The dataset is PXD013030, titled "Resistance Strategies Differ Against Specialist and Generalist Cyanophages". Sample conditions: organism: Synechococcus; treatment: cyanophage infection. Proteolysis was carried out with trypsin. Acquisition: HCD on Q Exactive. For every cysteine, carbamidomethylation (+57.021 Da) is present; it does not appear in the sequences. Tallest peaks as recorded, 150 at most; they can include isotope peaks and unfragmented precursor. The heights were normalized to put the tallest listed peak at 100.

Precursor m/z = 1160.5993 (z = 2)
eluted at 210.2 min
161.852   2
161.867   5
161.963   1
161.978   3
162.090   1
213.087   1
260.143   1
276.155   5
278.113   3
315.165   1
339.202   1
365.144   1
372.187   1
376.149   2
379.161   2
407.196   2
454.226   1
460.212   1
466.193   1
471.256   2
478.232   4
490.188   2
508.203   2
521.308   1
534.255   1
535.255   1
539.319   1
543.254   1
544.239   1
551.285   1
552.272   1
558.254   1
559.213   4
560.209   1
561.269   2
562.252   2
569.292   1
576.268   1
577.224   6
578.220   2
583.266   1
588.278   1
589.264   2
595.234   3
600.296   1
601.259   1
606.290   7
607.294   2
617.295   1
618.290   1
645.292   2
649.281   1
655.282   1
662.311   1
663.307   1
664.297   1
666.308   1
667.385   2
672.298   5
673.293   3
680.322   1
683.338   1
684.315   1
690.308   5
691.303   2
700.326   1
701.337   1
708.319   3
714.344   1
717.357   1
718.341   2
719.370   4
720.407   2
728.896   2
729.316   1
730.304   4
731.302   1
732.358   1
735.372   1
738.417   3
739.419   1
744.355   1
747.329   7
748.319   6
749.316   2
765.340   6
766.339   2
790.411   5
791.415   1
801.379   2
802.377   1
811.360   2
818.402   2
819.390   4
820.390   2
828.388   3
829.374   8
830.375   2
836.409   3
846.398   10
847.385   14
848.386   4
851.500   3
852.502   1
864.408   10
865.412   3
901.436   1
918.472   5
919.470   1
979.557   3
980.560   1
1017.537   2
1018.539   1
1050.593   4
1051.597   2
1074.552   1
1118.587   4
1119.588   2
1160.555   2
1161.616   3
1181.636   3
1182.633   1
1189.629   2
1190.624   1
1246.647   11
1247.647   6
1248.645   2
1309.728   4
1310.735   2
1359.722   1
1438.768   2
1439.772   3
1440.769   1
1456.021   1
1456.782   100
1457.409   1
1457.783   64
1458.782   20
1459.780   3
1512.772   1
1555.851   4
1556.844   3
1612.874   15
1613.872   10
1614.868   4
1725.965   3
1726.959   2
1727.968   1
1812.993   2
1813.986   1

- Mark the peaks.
  y2 +KE at 276.155, y3 +M at 407.196, y4 +A at 478.232, y5 +Q at 606.290, y6 +I at 719.370, y7 +A at 790.411, y8 +Q at 918.472, y9 +V at 1017.537, y10 +T at 1118.587, y11 +A at 1189.629, y12 +G at 1246.647, y13 +I at 1359.722, y14 +P at 1456.782, y14^2+ at 728.896, y15 +V at 1555.851, y16 +G at 1612.874, y17 +L at 1725.965, y18 +S at 1812.993, b4 at 508.203, b5 +S at 595.234, b6 +L at 708.319, b7 +G at 765.340, b8 +V at 864.408, b10 +PI at 1074.552, y5-H2O at 588.278, y5-NH3 at 589.264, y8-NH3 at 901.436, y14-H2O at 1438.768, b2-H2O at 213.087, b3-H2O at 376.149, b4-H2O at 490.188, b5-H2O at 577.224, b6-H2O at 690.308, b7-H2O at 747.329, b7-NH3 at 748.319, b8-H2O at 846.398, b8-NH3 at 847.385, b15-H2O at 1512.772, a6 at 680.322, a8 at 836.409, int(MK) at 260.143, int(YN) at 278.113, int(NSL) at 315.165, int(PIGA) at 339.202, int(YNS) at 365.144, int(NSLG) at 372.187, int(TYN) at 379.161, int(TYNS) at 466.193, int(PIGATV) at 539.319, y5 M+1 at 607.294, b7-NH3 M+1 at 749.316, b7 M+1 at 766.339, y7 M+1 at 791.415, b8-NH3 M+1 at 848.386, b8 M+1 at 865.412, y8 M+1 at 919.470, y9 M+1 at 1018.539, y10 M+1 at 1119.588, y11 M+1 at 1190.624, y12 M+1 at 1247.647, y12 M+2 at 1248.645, y14-H2O M+1 at 1439.772, y14-H2O M+2 at 1440.769, y14 M+1 at 1457.783, y14 M+2 at 1458.782, y14 M+3 at 1459.780, y15 M+1 at 1556.844, y16 M+1 at 1613.872, y16 M+2 at 1614.868, y17 M+1 at 1726.959, y17 M+2 at 1727.968, y18 M+1 at 1813.986

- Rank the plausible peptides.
  ETYNSLGVPIGATVQAIQAMKE - 0.99

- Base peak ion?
  Ion y14 is the peak at m/z 1456.782: the last 14 residues (PIGATVQAIQAMKE), charge 1+.

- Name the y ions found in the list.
  y2, y3, y4, y5, y6, y7, y8, y9, y10, y11, y12, y13, y14, y15, y16, y17 and y18.

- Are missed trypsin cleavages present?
  The count is 1, after K21.

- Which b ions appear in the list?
  b4, b5, b6, b7, b8 and b10.